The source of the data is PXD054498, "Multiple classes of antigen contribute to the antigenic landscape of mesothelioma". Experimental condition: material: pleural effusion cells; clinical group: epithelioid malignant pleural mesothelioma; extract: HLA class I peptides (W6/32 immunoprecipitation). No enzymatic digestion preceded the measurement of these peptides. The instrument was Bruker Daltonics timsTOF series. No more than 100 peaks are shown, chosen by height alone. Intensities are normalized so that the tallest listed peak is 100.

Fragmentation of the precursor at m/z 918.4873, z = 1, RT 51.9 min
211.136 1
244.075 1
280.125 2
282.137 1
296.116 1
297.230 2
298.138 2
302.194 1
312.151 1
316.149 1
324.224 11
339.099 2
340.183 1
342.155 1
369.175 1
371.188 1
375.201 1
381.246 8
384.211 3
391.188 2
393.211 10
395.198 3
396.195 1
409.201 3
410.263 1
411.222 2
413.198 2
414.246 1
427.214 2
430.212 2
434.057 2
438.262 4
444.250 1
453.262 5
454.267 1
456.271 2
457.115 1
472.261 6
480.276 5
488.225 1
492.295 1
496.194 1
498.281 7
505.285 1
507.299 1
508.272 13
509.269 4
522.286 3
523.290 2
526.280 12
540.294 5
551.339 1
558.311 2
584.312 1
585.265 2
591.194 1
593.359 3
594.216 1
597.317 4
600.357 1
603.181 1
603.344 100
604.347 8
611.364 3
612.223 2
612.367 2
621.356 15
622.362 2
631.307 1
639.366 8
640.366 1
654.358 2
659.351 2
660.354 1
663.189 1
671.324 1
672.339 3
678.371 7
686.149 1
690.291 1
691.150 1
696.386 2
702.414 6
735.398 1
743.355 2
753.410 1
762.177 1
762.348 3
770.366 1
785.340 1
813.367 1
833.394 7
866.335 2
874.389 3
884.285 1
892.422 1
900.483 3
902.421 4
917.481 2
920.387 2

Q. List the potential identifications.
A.
1) ESVPIIGGF: very strong

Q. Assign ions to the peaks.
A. y3 +GGF at 280.125, y4 +I at 393.211, y6 +PI at 603.344, y7 +V at 702.414, b3 +ESV at 316.149, b4 +P at 413.198, b5 +I at 526.280, b6 +I at 639.366, b7 +G at 696.386, b8 +G at 753.410, y4-H2O at 375.201, b4-H2O at 395.198, b5-H2O at 508.272, b6-H2O at 621.356, b7-H2O at 678.371, b8-H2O at 735.398, a5 at 498.281, a6 at 611.364, parent-H2O at 900.483, internal PII at 324.224, internal PIIG at 381.246, internal PIIGG at 438.262, b4-H2O iso1 at 396.195, b5-H2O iso1 at 509.269, y6 iso1 at 604.347, a6 iso1 at 612.367, b6-H2O iso1 at 622.362, b6 iso1 at 640.366

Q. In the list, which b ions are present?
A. b3, b4, b5, b6, b7 and b8.

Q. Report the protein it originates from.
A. Protein PHTF1 (PHTF1, Q9UMS5), residues 192 to 200.